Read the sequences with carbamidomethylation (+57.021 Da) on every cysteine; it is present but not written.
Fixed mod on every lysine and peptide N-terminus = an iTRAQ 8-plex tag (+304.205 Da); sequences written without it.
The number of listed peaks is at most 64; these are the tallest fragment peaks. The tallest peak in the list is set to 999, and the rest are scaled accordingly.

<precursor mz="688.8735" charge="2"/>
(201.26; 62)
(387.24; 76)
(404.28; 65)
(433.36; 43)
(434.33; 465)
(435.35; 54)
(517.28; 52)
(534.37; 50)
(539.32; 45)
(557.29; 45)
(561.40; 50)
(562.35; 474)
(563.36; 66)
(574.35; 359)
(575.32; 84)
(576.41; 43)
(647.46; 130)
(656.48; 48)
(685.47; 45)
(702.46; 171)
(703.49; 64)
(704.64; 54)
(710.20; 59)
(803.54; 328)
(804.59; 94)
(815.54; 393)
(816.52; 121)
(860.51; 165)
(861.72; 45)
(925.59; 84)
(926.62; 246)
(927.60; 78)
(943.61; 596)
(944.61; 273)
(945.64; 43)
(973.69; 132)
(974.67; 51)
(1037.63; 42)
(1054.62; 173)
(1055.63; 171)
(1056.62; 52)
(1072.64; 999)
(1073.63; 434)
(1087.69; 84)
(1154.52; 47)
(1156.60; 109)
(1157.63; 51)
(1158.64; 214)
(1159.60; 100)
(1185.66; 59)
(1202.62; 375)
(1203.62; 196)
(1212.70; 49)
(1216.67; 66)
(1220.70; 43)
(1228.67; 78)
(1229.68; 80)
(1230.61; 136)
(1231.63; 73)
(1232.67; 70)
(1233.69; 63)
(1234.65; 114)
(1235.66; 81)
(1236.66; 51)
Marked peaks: 404.28: y3, 517.28: y4, 574.35: y5, 702.46: y6, 815.54: y7, 943.61: y8, 434.33: b1, 562.35: b2, 803.54: b4, 860.51: b5, 973.69: b6, 1087.69: b7, 1202.62: b8, 387.24: y3-NH3, 557.29: y5-NH3, 685.47: y6-NH3, 925.59: y8-H2O, 926.62: y8-NH3, 1185.66: b8-NH3, 534.37: a2, 647.46: a3, 435.35: b1 iso1, 563.36: b2 iso1, 575.32: y5 iso1, 703.49: y6 iso1, 804.59: b4 iso1, 816.52: y7 iso1, 927.60: y8-NH3 iso1, 944.61: y8 iso1, 974.67: b6 iso1, 1203.62: b8 iso1
Candidate sequences: {"EQLQGLNDR": "secure, 99%"}
Modified residues: only the fixed ones | Calculated mass: 1375.7362 Da | Explained intensity: 59% | Neutral mass: 1375.732 Da | Stretches of unproven order: none

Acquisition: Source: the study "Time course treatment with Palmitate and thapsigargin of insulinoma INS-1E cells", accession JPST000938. Taxonomy: Rattus rattus. Sample conditions: material: INS-1E insulinoma cells; strain: INS-1E. Proteins were proteolysed with trypsin. Instrument: LTQ Orbitrap Velos; fragmentation: CID. Low-resolution MS/MS; allow 0.5 m/z on fragment masses.